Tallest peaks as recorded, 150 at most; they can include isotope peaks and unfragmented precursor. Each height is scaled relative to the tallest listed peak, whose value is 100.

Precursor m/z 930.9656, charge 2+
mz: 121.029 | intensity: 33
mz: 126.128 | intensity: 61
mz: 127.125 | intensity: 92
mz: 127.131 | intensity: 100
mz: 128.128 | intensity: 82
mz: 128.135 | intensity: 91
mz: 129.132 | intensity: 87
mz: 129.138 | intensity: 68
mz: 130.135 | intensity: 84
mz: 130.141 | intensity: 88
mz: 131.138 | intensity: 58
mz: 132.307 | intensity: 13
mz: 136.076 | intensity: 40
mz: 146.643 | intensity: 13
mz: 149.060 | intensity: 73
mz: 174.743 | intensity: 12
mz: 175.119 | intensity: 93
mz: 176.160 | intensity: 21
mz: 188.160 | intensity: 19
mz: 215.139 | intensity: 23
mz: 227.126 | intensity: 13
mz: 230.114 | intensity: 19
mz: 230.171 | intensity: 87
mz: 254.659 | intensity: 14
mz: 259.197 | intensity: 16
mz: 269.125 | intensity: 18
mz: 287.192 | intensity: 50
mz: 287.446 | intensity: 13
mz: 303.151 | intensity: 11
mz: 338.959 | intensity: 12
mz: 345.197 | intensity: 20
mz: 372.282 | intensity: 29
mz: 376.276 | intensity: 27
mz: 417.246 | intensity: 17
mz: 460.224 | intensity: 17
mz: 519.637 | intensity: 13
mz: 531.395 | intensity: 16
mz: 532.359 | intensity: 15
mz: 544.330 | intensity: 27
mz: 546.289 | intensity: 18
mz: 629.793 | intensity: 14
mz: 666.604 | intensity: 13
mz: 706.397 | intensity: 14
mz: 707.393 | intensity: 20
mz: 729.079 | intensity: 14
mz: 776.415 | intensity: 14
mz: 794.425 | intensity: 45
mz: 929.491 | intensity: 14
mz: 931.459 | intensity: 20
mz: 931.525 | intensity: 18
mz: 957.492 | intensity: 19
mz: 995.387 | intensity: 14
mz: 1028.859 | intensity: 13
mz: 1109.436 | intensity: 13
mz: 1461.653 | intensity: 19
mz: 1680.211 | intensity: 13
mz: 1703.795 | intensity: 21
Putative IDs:
#1 [+229.1629]-GISGYSYTQEELER - 99%
Calculated monoisotopic mass: 1859.9104 Da; Precursor error: +3.3 ppm; Matched intensity: 69%; Bonds covered: 9 of 13; Organism: Mus musculus
Annotated peaks: [(127.13, "reporter"), (175.12, "y1"), (127.13, "reporter"), (128.14, "reporter"), (130.14, "reporter"), (230.17, "cleaved tag"), (129.13, "reporter"), (130.14, "reporter"), (128.13, "reporter"), (129.14, "reporter"), (126.13, "reporter"), (131.14, "reporter"), (287.19, "b1"), (794.43, "b6"), (136.08, "Imm-Y"), (372.28, "a2"), (544.33, "b4"), (707.39, "b5"), (1461.65, "y12"), (957.49, "b7"), (546.29, "y4"), (417.25, "y3"), (259.20, "a1"), (929.49, "a7"), (776.42, "b6-18")]

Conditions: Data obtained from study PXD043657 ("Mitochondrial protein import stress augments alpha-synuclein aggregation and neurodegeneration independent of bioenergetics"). Species of origin: Mus musculus. Recorded for this sample: material: spinal cord, Triton X-100 insoluble fraction; extract: 0.5% Triton X-100 insoluble fraction. The proteins were cleaved with trypsin. Spectra were acquired on Orbitrap Fusion Lumos.